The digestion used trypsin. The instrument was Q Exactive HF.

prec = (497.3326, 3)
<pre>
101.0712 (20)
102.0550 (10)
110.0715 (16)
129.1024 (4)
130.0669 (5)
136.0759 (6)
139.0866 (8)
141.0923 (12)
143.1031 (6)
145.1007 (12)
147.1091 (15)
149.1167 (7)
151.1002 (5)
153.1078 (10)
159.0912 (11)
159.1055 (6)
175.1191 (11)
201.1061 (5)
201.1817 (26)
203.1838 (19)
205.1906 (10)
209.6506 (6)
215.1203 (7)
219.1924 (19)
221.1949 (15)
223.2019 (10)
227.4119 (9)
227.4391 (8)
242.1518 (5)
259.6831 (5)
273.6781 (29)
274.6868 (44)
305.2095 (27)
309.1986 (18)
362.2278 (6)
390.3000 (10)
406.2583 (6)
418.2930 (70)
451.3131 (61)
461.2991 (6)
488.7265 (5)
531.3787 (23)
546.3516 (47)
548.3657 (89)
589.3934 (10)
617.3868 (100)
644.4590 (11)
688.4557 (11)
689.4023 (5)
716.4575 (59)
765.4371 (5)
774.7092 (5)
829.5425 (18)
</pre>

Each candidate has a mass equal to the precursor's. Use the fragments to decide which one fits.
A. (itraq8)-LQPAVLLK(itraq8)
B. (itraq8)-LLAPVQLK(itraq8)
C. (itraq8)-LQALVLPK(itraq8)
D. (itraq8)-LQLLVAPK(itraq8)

Answer: C, (itraq8)-LQALVLPK(itraq8). Matches among the b and y ions: 3 for A, 3 for B, 7 for C and 5 for D.

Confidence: probable, 90%
Peak labels:
* 101.0712 = imm(Q)
* 274.6868 = y2++
* 305.2095 = whole tag
* 390.3000 = a1+
* 418.2930 = b1+
* 451.3131 = y1+
* 546.3516 = b2+
* 548.3657 = y2+
* 589.3934 = a3+
* 617.3868 = b3+
* 829.5425 = b5+